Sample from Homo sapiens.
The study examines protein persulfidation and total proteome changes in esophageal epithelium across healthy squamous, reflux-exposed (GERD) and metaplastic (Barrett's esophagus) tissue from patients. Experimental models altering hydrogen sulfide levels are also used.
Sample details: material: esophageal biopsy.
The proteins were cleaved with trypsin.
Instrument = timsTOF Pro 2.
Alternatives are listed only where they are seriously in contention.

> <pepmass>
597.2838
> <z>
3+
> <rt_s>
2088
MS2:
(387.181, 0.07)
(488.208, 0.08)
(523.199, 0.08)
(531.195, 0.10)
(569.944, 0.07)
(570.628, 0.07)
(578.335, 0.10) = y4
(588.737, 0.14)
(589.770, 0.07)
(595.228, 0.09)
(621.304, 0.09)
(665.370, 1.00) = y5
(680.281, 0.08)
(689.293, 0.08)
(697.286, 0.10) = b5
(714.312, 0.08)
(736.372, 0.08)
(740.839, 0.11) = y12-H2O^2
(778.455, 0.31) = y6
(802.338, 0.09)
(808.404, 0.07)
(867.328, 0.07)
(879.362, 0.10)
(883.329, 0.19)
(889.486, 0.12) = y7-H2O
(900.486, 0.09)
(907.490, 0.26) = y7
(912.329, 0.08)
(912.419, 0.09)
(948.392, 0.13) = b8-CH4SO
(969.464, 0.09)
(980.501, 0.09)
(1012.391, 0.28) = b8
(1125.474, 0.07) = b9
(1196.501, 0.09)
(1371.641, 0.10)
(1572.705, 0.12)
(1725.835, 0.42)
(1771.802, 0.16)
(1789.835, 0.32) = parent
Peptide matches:
- KYEEM(+15.99)N(+0.98)AEISQFKR | fairly high
Modifications: oxidation on M5 and deamidation on N6; Formula: C77H120N20O27S; Precursor mass error: -3.2 ppm; Intensity explained: 48%; Observed mass: 1788.830 Da; Residues whose order the peaks leave open: K1-M5, N6-A7, Q11-R14